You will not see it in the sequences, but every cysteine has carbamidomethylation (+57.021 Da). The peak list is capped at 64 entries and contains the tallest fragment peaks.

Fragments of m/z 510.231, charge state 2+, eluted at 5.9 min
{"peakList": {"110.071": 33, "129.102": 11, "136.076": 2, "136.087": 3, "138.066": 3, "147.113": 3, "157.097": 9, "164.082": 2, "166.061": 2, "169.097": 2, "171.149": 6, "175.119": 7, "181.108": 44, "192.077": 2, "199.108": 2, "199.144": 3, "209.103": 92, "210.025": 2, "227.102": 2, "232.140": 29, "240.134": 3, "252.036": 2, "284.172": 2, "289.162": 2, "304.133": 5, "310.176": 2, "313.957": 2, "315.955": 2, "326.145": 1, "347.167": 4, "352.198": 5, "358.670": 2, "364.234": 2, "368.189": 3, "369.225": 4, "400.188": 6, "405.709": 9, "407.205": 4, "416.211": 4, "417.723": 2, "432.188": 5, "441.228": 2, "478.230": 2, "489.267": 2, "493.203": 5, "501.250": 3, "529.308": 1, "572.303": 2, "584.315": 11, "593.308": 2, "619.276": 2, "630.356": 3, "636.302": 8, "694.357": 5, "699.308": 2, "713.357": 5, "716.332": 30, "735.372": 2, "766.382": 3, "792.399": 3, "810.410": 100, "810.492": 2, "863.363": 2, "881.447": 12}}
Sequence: GVM(+15.99)PSNENR (confidence 0.99)
Modified residues: oxidation on M3
Monoisotopic mass: 1018.4502 Da
Backbone bonds with an ion: 5 of 8
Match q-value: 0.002
Precursor neutral mass: 1018.447 Da
Termini: one end was not made by the enzyme
Residues the ladder does not order: G1-V2, S5-E7
Labelled peaks:
mz,ion
129.102,a2
157.097,b2
175.119,y1
240.134,b3-CH4SO
289.162,y2
304.133,b3
358.670,y6++
400.188,y7-CH4SO++
432.188,y7++
478.230,parent-CH4SO++
619.276,y5
699.308,y6-NH3
716.332,y6
863.363,y7

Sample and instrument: Enzymatic digestion was performed using trypsin. Precursors were fragmented using HCD; instrument: Orbitrap Exploris 480.